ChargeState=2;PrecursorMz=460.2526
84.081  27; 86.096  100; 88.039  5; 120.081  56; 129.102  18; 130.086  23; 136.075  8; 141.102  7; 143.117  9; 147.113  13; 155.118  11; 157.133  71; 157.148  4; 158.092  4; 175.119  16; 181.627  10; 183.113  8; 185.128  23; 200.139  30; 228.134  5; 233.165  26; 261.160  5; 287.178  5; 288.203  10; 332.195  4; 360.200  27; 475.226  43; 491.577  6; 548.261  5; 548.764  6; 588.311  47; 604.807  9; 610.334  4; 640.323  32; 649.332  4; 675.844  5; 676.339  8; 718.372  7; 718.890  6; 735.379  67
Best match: ALFIDNAR
Estimated confidence: 0.99
Modified residues: none
Chemical formula: C41H66N12O12
Calculated monoisotopic mass: 918.4923 Da
Neutral mass: 918.491 Da
Annotated peaks:
m/z 175.119: y1 +R
m/z 360.200: y3 +NA
m/z 475.226: y4 +D
m/z 588.311: y5 +I
m/z 735.379: y6 +F
m/z 185.128: b2 +AL
m/z 332.195: b3 +F
m/z 158.092: y1-NH3
m/z 157.133: a2
m/z 233.165: internal LF-CO
m/z 261.160: internal LF
m/z 86.096: L/I immonium
m/z 88.039: D immonium
m/z 120.081: F immonium

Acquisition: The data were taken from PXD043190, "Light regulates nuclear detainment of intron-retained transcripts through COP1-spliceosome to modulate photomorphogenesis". The sample was taken from Arabidopsis thaliana. Sample details: genotype: DCS2 overexpression (YFP tag); treatment: immunoprecipitation bait DCS2 (YFP tag). Digestion of the proteins employed trypsin. The mass spectrometer used was Orbitrap Fusion, with HCD as the fragmentation method.